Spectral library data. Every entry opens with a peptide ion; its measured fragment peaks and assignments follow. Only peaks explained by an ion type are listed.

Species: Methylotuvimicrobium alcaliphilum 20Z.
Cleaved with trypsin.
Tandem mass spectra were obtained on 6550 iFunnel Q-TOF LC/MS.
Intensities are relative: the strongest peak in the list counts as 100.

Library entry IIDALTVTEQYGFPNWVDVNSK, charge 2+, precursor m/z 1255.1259
- 84.04(12) [E-H2O immonium]
- 86.10(20) [L/I immonium]
- 234.15(48) [y2]
- 348.19(64) [y3]
- 385.24(15) [a4]
- 413.24(23) [b4]
- 447.26(38) [y4]
- 497.25(16) [int(PNWV)]
- 526.31(12) [b5]
- 562.28(78) [y5]
- 609.36(16) [b6-H2O]
- 661.35(21) [y6]
- 708.43(42) [b7-H2O]
- 726.44(13) [b7]
- 847.42(15) [y7]
- 938.52(22) [b9-H2O]
- 1058.53(100) [y9]
- 1205.59(16) [y10]
- 1229.62(24) [b11-H2O]
- 1246.62(21) [precursor-NH3²⁺]
- 1262.62(39) [y11]
- 1286.66(15) [b12-H2O]
- 1425.68(15) [y12]
- 1433.73(12) [b13-H2O]
- 1434.73(27) [b13-NH3]
- 1451.74(23) [b13]
Posterior probability: 0.99